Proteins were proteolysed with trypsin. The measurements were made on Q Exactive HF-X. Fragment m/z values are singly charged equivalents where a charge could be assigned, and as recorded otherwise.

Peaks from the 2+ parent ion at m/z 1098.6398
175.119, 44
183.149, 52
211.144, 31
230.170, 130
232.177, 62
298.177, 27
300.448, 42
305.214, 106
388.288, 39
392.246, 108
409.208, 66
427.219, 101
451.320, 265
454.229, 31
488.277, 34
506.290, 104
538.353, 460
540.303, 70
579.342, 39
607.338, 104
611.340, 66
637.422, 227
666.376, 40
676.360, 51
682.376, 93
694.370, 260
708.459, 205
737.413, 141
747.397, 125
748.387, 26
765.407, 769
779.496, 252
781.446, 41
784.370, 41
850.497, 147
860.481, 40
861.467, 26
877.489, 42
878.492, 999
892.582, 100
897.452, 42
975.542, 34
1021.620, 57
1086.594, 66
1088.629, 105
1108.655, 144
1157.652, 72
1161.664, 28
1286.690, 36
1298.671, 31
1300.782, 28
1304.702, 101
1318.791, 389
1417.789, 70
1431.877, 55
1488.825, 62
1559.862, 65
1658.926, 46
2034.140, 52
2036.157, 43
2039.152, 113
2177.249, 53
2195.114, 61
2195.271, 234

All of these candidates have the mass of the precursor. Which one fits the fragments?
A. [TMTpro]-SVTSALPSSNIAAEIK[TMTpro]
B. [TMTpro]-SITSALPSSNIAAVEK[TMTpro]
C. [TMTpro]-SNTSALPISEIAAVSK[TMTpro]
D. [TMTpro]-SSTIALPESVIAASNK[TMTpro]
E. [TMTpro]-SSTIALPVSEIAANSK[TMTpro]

Answer: C ([TMTpro]-SNTSALPISEIAAVSK[TMTpro]). b and y ions matched in the spectrum: 2 for A, 2 for B, 23 for C, 2 for D and 4 for E.

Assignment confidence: confident
Peaks accounted for: b6 (878.492); b5 (765.407); y2 (538.353); y10 (1318.791); y1 (451.320); b4 (694.370); y5 (779.496); y3 (637.422); y4 (708.459); a6 (850.497); y8 (1108.655); a5 (737.413); b5-H2O (747.397); b1 (392.246); cleaved tag (305.214); b8 (1088.629); b3 (607.338); b2 (506.290); int(PISE) (427.219); b10 (1304.702); y6 (892.582); b9-H2O (1157.652); int(PISEI) (540.303); b11 (1417.789); int(PISEIA) (611.340); b13 (1559.862); b12 (1488.825); y7 (1021.620); y11 (1431.877); int(LP-CO) (183.149); b4-H2O (676.360); b14 (1658.926); a4 (666.376); b6-H2O (860.481); a3 (579.342); b10-H2O (1286.690); b7 (975.542); b2-H2O (488.277); int(LP) (211.144); y10-H2O (1300.782); int(PIS) (298.177); b5-NH3 (748.387); b6-NH3 (861.467)